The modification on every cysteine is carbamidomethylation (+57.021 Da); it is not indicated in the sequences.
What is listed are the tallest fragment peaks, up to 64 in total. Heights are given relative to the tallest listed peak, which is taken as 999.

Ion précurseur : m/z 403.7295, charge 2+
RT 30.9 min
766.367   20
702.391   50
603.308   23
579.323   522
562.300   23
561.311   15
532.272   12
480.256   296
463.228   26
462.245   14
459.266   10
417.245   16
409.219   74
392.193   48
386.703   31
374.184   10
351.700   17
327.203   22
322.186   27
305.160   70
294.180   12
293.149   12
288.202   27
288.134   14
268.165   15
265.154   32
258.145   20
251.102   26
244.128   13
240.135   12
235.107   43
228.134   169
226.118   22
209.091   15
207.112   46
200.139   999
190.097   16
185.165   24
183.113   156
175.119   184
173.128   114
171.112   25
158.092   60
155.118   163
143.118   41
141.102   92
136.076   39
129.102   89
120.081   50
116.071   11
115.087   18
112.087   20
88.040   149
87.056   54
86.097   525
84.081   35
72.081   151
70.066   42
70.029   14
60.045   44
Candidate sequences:
1. NIVASFR	firm
PTMs: none
Theoretical neutral mass: 805.4446 Da
Explained intensity: 73%
Backbone bonds with an ion: 5 of 6
Protein match: PsbP C-terminal domain-containing protein (PTTT1_LOCUS44859, A0A8J9T4G4)
Residues: 286-292
Taxon: Phaeodactylum tricornutum
Precursor neutral mass: 805.444 Da
Order not shown by the fragments: N1-I2
Peaks accounted for:
766.367   20 ?
702.391   50 ?
603.308   23 ?
579.323   522 y5
562.300   23 y5-NH3
561.311   15 y5-H2O
532.272   12 ?
480.256   296 y4
463.228   26 y4-NH3
462.245   14 y4-H2O
459.266   10 ?
417.245   16 ?
409.219   74 y3
392.193   48 y3-NH3
386.703   31 ?
374.184   10 ?
351.700   17 ?
327.203   22 b3
322.186   27 y2
305.160   70 y2-NH3
294.180   12 ?
293.149   12 ?
288.202   27 ?
288.134   14 ?
268.165   15 ?
265.154   32 ?
258.145   20 internal VAS
251.102   26 ?
244.128   13 ?
240.135   12 internal VAS-H2O
235.107   43 internal SF
228.134   169 b2
226.118   22 ?
209.091   15 ?
207.112   46 internal SF-CO
200.139   999 a2
190.097   16 ?
185.165   24 ?
183.113   156 ?
175.119   184 y1
173.128   114 ?
171.112   25 internal VA
158.092   60 y1-NH3
155.118   163 ?
143.118   41 internal VA-CO
141.102   92 ?
136.076   39 ?
129.102   89 ?
120.081   50 F immonium
116.071   11 ?
115.087   18 ?
112.087   20 R-NH3 immonium
88.040   149 ?
87.056   54 a1
86.097   525 L/I immonium
84.081   35 ?
72.081   151 V immonium
70.066   42 ?
70.029   14 ?
60.045   44 S immonium

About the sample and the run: In terms of species, the sample is from Phaeodactylum tricornutum. Sample conditions: material: cells. Digestion of the proteins employed trypsin. Which instrument? Q Exactive Plus.